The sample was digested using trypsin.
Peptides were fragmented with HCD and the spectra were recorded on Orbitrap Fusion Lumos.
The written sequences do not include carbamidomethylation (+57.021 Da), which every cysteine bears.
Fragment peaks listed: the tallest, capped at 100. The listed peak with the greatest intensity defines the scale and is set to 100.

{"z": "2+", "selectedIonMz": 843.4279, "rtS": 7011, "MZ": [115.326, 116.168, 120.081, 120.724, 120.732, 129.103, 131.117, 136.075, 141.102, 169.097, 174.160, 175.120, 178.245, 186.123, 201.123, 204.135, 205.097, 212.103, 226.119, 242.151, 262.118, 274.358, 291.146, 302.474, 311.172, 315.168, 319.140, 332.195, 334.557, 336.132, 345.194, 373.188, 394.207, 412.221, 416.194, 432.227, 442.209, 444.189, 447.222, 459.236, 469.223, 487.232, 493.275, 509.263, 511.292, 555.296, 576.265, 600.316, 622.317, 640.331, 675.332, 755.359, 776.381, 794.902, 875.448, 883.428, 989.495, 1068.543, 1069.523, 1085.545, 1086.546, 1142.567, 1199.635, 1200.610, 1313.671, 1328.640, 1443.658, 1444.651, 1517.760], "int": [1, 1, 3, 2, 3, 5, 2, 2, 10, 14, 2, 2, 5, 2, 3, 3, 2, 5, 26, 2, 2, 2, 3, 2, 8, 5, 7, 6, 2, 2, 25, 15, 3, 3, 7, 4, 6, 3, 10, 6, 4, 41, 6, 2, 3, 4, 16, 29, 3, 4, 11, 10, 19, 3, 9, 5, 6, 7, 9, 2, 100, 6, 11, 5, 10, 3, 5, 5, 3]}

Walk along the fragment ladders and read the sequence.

The neutral mass of the precursor (m/z 843.4279, 2+) is 1684.841 Da.

The y ladder begins at 19.018 (water plus a proton) and is read from the C-terminus:
y2 204.135: +185.117 = a gap, perhaps G + K
y3 332.195: +128.060 = Q
y4 447.222: +115.027 = D
y5 576.265: +129.043 = E
y6 675.332: +99.067 = V
y7 776.381: +101.049 = T
y8 875.448: +99.067 = V
y9 989.495: +114.047 = N
y10 1086.546: +97.051 = P
y11 1199.635: +113.089 = L/I
y12 1313.671: +114.036 = N
y14 1517.760: +204.089 = a gap, perhaps F + G
The last y ion falls 168.09 short of MH+, which corresponds to a gap, perhaps A + P

b series, N-terminal residue first, counted from a proton (1.007):
b2 169.097: +168.090 = a gap, perhaps A + P
b3 226.119: +57.022 = G
b4 373.188: +147.069 = F
b5 487.232: +114.044 = N
b6 600.316: +113.084 = L/I

Combined: [gap 168.090]GFNLPNVTVEDQ[gap 185.117]. These steps give only the mass of each gap. Leu and Ile weigh the same, so both are written L.

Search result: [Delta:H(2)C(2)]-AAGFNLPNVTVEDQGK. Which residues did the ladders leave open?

[Delta:H(2)C(2)]-AA accounts for the 168.090 gap (calc. 168.090).
GK accounts for the 185.117 gap (calc. 185.116).
The whole peptide comes to 1684.842 Da, against 1684.841 measured.

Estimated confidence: probable
Annotated peaks: 120.081: immonium F; 129.103: y1-H2O; 141.102: a2; 169.097: b2; 186.123: y2-H2O; 201.123: int. VT; 204.135: y2; 205.097: int. GF; 212.103: int. PN; 226.119: b3; 262.118: int. FN; 311.172: int. PNV; 315.168: y3-NH3; 319.140: int. GFN; 332.195: y3; 345.194: a4; 373.188: b4; 412.221: int. PNVT; 432.227: int. GFNL; 447.222: y4; 459.236: a5; 469.223: b5-H2O; 487.232: b5; 511.292: int. PNVTV; 576.265: y5; 600.316: b6; 640.331: int. PNVTVE; 675.332: y6; 776.381: y7; 794.902: y15^2+; 875.448: y8; 989.495: y9; 1068.543: y10-H2O; 1069.523: y10-NH3; 1086.546: y10; 1199.635: y11; 1313.671: y12; 1517.760: y14